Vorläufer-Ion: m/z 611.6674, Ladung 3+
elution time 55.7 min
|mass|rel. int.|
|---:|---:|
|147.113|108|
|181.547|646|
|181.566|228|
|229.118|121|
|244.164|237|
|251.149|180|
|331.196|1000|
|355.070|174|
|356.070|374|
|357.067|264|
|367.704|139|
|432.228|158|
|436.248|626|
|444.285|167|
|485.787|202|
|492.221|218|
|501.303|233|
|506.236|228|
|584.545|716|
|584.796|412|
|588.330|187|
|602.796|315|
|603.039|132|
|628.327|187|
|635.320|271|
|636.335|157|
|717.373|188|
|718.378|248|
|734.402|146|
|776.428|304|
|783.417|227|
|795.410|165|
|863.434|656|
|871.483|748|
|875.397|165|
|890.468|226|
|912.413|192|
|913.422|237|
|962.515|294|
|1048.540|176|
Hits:
- HLQAQGVEVPSKDSLPK (very strong, 98%)
Molecular formula: C80H133N23O26
Matched intensity: 40%
Backbone bonds with an ion: 8 of 16
Protein: Eukaryotic translation initiation factor 5B (Eif5b, Q05D44)
Order taken from the database: H1-L2, Q3-G6, P10-D13, S14-L15
Fragment assignments: 147.113 is y1+, 244.164 is y2+, 251.149 is b2+, 367.704 is b7++, 432.228 is b8++, 436.248 is y8++, 444.285 is y4+, 485.787 is y9++, 628.327 is int PSKDSL, 635.320 is b6+, 717.373 is b7-NH3+, 734.402 is b7+, 783.417 is y15-NH3++, 795.410 is b15++, 863.434 is b8+, 871.483 is y8+, 962.515 is b9+

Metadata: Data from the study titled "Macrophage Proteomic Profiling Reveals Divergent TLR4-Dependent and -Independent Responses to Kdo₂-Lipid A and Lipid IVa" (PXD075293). The sample analysed here came from Mus musculus. Immortalized mouse bone-marrow-derived macrophages were stimulated with hexa-acylated Kdo2-lipid A or tetra-acylated lipid IVa extracellularly, by transfection, or by Pam3CSK4 priming followed by transfection (non-canonical inflammasome stimulation), and profiled by label-free proteomics. These runs are a pilot comparing acyloxyacyl hydrolase (AOAH) knockout and wild-type macrophages under double stimulation with Kdo2-lipid A. Sample conditions: strain: immortalized bone-marrow-derived macrophages (iBMDM); material: cells; genotype: AOAH knockout; treatment: Pam3CSK4 priming then transfected Kdo2-lipid A (double stimulation); time: 6 h priming then 24 h transfection. Protein digestion was performed with trypsin. MS/MS on LTQ Orbitrap Elite, fragmentation by HCD.